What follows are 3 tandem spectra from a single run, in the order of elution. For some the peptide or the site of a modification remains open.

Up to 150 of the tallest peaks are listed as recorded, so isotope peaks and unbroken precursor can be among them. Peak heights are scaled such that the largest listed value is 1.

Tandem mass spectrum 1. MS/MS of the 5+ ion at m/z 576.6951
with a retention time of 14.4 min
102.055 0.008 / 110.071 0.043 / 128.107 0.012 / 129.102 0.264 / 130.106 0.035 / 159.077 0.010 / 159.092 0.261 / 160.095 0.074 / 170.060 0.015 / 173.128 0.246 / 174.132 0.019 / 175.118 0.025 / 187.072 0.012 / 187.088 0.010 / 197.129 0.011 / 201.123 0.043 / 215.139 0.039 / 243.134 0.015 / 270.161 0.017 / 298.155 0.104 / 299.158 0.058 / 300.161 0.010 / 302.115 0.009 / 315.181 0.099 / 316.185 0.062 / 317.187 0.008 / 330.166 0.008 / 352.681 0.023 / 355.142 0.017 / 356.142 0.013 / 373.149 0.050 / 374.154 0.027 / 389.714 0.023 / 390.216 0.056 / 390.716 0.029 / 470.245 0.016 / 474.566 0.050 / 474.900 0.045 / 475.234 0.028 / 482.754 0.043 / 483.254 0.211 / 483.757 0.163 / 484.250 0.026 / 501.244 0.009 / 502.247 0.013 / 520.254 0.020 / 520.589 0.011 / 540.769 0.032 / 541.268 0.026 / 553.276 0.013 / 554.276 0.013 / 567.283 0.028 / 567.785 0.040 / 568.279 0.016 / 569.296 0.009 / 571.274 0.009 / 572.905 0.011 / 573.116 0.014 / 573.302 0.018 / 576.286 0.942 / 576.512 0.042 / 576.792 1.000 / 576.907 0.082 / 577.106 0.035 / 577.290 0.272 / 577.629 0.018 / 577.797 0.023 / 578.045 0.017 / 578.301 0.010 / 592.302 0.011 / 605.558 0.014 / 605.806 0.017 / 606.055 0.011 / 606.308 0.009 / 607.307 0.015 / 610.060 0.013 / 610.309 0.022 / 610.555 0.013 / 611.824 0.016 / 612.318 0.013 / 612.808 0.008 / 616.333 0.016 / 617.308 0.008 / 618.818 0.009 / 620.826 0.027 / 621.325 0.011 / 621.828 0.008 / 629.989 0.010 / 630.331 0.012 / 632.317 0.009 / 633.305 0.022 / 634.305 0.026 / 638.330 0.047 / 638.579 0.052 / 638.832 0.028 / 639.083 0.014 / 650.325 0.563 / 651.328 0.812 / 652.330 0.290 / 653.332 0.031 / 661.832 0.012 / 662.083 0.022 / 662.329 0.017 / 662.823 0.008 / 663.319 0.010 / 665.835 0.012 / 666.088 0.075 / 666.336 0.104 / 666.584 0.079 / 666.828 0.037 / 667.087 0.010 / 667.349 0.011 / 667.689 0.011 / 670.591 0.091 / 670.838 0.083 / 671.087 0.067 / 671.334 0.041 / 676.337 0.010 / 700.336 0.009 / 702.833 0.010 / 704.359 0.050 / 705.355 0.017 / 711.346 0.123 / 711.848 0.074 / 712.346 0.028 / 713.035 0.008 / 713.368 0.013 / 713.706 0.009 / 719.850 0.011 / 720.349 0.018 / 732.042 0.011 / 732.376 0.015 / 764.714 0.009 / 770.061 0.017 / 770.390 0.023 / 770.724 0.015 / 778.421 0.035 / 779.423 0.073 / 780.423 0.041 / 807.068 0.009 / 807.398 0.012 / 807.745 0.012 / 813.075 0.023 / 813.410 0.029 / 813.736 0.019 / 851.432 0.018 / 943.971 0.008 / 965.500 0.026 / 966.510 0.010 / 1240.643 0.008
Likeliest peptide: SIELENGHLLSKHPGNC[+71.0371]KFPHGHTR, medium, 70%
Assignments: immonium E (102.055), immonium H (110.071), a2 (173.128), a2 M+1 (174.132), y1 (175.118), b2 (201.123), b3 (330.166), y6 2+ (352.681), y4 (470.245), y12 3+ (474.566), y12 3+ M+1 (474.900), y12 3+ M+2 (475.234), y13 3+ (520.254), y13 3+ M+1 (520.589), y9-H2O 2+ (568.279), y5 (607.307), y10 2+ (634.305), y11 2+ (662.823), y11 2+ M+1 (663.319), y17 3+ (667.349), y17 3+ M+1 (667.689), y12-NH3 2+ (702.833), y6 (704.359), y12 2+ (711.346), y12 2+ M+1 (711.848), y12 2+ M+2 (712.346), y18 3+ (713.035), y18 3+ M+1 (713.368), y18 3+ M+2 (713.706), y19 3+ (732.042), y19 3+ M+1 (732.376), y20 3+ (770.061), y20 3+ M+1 (770.390), y20 3+ M+2 (770.724), b14 2+ (778.421), y21 3+ (813.075), y21 3+ M+1 (813.410), y7 (851.432), y16 2+ (943.971)

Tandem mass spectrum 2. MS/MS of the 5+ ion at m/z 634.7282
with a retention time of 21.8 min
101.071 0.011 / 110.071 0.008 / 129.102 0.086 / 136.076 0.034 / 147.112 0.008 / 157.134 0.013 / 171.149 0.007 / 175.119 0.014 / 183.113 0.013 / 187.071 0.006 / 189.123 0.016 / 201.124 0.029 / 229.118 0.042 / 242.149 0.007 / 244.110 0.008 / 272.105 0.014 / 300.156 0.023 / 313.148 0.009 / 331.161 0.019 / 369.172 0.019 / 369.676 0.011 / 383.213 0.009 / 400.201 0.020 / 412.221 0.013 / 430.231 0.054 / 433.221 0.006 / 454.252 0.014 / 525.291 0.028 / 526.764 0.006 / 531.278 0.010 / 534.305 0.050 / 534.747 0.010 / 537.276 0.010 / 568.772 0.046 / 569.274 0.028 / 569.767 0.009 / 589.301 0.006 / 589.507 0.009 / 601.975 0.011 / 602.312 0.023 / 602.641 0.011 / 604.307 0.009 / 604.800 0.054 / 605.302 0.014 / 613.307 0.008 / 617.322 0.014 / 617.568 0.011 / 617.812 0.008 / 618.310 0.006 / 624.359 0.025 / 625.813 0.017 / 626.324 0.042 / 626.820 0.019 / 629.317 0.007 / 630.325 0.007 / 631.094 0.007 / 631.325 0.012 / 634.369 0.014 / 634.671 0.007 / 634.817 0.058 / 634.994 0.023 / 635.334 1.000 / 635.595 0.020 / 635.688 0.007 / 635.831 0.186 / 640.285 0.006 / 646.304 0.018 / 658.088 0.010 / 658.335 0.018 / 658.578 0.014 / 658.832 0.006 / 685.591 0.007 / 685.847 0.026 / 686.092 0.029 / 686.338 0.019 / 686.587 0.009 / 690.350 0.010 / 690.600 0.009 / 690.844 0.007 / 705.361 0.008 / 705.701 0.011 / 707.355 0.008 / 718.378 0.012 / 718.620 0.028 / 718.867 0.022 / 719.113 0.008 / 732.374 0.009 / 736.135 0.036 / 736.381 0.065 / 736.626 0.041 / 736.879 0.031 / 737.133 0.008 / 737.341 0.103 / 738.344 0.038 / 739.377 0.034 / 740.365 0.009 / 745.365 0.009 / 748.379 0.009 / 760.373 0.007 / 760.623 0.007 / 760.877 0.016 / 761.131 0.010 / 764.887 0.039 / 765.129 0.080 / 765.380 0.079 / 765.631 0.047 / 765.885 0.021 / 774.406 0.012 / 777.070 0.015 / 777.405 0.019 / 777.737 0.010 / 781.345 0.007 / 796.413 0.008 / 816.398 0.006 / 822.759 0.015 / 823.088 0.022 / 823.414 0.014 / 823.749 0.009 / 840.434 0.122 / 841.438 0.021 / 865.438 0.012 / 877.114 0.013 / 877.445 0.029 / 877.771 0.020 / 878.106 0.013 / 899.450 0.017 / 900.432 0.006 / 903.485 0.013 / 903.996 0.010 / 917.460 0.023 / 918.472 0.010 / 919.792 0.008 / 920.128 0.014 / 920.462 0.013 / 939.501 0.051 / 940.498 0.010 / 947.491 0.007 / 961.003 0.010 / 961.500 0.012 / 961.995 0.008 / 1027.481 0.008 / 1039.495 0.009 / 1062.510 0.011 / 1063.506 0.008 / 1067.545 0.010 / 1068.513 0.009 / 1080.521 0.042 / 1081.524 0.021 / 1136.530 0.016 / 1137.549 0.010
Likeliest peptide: LDALQYHSQPRPGKVETLPC[+71.0371]KPCFSQR, medium, 75%
Assignments: immonium Q (101.071), immonium H (110.071), immonium Y (136.076), y1 (175.119), a2 (201.124), b2 (229.118), b3 (300.156), y6 2+ (369.172), y6 2+ M+1 (369.676), int(PC[+71.0371]K) (400.201), y7 2+ (433.221), b14 3+ (531.278), y4 (537.276), y9 2+ (568.772), y9 2+ M+1 (569.274), precursor-NH3 5+ (631.325), y5 (640.285), b6-H2O (686.338), y18 3+ (705.361), y18 3+ M+1 (705.701), b13 2+ (732.374), y6 (737.341), y6 M+1 (738.344), y12 2+ (740.365), y20 3+ (777.070), y20 3+ M+1 (777.405), y20 3+ M+2 (777.737), b14 2+ (796.413), y21 3+ (822.759), y21 3+ M+1 (823.088), y7 (865.438), y22 3+ (877.114), y22 3+ M+1 (877.445), y23 3+ (919.792), y23 3+ M+1 (920.128), y23 3+ M+2 (920.462), b17 2+ (961.003), b17 2+ M+1 (961.500), b17 2+ M+2 (961.995), y8 (1039.495), y9 (1136.530)

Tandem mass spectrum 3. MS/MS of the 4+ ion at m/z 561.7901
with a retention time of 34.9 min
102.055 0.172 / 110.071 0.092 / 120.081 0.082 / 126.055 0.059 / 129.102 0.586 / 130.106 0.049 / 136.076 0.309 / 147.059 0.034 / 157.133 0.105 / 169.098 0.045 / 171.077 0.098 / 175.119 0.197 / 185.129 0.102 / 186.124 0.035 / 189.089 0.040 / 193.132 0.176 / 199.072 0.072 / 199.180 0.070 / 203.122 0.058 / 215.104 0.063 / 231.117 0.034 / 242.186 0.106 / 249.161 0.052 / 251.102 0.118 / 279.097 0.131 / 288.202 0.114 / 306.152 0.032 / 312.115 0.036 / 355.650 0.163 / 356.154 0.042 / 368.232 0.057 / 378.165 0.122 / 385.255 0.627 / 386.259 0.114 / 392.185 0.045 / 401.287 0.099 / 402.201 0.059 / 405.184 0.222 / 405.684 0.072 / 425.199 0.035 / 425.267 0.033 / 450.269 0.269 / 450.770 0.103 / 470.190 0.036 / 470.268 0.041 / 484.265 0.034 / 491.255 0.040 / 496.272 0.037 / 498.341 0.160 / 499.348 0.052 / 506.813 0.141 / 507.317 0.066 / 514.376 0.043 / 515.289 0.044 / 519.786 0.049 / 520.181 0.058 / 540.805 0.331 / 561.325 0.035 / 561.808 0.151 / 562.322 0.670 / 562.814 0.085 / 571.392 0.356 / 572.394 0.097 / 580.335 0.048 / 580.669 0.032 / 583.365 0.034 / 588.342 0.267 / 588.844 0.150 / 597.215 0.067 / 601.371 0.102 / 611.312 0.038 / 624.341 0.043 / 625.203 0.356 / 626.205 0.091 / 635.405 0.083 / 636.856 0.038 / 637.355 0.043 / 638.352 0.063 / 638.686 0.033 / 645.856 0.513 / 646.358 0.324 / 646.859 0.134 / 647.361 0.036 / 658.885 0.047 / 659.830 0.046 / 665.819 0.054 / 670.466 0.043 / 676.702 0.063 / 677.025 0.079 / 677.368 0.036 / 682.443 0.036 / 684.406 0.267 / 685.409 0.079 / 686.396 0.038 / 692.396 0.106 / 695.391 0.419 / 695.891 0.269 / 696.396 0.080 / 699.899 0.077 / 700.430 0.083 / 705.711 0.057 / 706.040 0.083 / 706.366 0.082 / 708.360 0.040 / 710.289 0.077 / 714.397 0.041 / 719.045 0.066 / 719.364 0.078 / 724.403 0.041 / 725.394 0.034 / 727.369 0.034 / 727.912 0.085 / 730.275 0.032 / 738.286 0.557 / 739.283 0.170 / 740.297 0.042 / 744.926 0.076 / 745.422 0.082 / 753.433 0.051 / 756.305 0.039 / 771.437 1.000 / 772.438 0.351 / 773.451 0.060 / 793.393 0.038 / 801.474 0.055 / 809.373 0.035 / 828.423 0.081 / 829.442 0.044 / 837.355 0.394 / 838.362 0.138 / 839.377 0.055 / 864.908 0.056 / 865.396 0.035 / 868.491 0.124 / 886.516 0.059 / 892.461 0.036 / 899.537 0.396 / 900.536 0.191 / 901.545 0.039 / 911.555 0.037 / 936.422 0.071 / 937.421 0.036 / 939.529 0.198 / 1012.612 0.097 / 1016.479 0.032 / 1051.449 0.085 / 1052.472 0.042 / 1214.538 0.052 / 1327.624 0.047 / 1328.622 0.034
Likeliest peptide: ESDC[+71.0371]HLVVDYLKSGELPLR, fairly high, 85%
Intensity explained: 63% | From protein: Aminoglycoside phosphotransferase domain-containing protein (Amuc_0030, B2UL88) | Organism: Akkermansia muciniphila
Assignments: a1 (102.055), immonium H (110.071), immonium Y (136.076), y1 (175.119), a2 (189.089), y3 2+ (193.132), b2-H2O (199.072), int(VD) (215.104), int(LK) (242.186), int(DY-CO) (251.102), int(DY) (279.097), y2 (288.202), int(C[+71.0371]H) (312.115), y3-NH3 (368.232), int(VDY) (378.165), y3 (385.255), y3 M+1 (386.259), int(DYL) (392.185), int(KSGE) (402.201), int(C[+71.0371]HL) (425.199), y8 2+ (450.269), y8 2+ M+1 (450.770), y4 (498.341), y4 M+1 (499.348), y9 2+ (506.813), y9 2+ M+1 (507.317), y15 3+ (580.335), y15 3+ M+1 (580.669), y10 2+ (588.342), y10 2+ M+1 (588.844), b5-H2O (625.203), b5-H2O M+1 (626.205), y11-H2O 2+ (636.856), y11-NH3 2+ (637.355), y16 3+ (638.352), y16 3+ M+1 (638.686), y11 2+ (645.856), y11 2+ M+1 (646.358), y11 2+ M+2 (646.859), y11 2+ M+3 (647.361), y17 3+ (676.702), y6 (684.406), y6 M+1 (685.409), y12-H2O 2+ (686.396), y12 2+ (695.391), y12 2+ M+1 (695.891), y12 2+ M+2 (696.396), y18 3+ (705.711), y18 3+ M+1 (706.040), b6-H2O (738.286), b6-H2O M+1 (739.283), y13 2+ (744.926), y13 2+ M+1 (745.422), y7-H2O (753.433), b6 (756.305), y7 (771.437), y7 M+1 (772.438), y14 2+ (801.474), b14 2+ (809.373), b7-H2O (837.355), b7-H2O M+1 (838.362), b15-H2O 2+ (864.908), b15-NH3 2+ (865.396), y8 (899.537), y8 M+1 (900.536), y8 M+2 (901.545), b8-H2O (936.422), b8-H2O M+1 (937.421), y9 (1012.612), b9-H2O (1051.449), b10-H2O (1214.538), b11-H2O (1327.624), b11-H2O M+1 (1328.622)

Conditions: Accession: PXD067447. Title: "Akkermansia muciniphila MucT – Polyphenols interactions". The sample originates from Akkermansia muciniphila ATCC BAA-835. Conditions of this sample: strain: MucT (ATCC BAA-835); material: cells; medium: basal medium; treatment: vehicle control; time: 12 h. The protein sample was treated with trypsin for digestion. Note that the data were acquired on Orbitrap Exploris 480 with HCD fragmentation.